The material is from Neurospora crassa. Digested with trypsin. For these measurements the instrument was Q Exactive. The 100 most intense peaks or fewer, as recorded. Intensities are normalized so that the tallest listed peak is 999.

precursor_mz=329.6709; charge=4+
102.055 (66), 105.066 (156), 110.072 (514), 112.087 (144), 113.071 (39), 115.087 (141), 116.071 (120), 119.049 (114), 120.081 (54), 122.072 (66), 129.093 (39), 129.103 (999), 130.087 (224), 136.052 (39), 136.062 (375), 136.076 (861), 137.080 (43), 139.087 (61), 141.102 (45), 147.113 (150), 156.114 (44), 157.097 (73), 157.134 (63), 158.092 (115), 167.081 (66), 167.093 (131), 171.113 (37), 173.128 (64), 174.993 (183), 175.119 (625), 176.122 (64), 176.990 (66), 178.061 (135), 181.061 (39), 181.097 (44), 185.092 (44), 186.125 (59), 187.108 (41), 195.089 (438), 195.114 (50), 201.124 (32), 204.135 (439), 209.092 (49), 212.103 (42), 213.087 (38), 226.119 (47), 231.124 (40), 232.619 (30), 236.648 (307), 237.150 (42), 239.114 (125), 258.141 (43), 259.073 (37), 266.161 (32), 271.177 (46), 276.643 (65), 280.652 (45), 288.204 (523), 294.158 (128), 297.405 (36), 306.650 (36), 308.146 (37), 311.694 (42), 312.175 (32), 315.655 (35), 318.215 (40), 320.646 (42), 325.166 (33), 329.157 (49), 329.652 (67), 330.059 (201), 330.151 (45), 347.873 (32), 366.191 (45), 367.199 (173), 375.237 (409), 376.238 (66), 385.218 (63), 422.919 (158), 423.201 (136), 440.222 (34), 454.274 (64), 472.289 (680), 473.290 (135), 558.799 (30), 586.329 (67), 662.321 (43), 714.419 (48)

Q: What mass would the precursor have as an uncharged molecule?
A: Result 1314.654 Da; calc: (m/z − 1.00728) × 4.

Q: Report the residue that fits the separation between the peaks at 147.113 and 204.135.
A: The gap is 57.022, which matches glycine (G), residue mass 57.021.

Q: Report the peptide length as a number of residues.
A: A total of 12 residues.

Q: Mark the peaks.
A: 147.11 -> y1 +K, 204.14 -> y2 +G, 367.20 -> y3 +Y, 195.09 -> b2 +GH, 294.16 -> b3 +V, 423.20 -> b4 +E, 212.10 -> b4(2+), 129.10 -> y1-H2O, 130.09 -> y1-NH3, 186.13 -> y2-H2O, 187.11 -> y2-NH3, 366.19 -> b7-H2O(2+), 167.09 -> a2, 266.16 -> a3, 325.17 -> precursor-H2O(4+), 102.06 -> imm E, 110.07 -> imm H, 136.08 -> imm Y, 137.08 -> imm Y iso1

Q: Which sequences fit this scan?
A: GHVEKPTEAYGK - 0.99

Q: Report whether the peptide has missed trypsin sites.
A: Missed cleavages: none.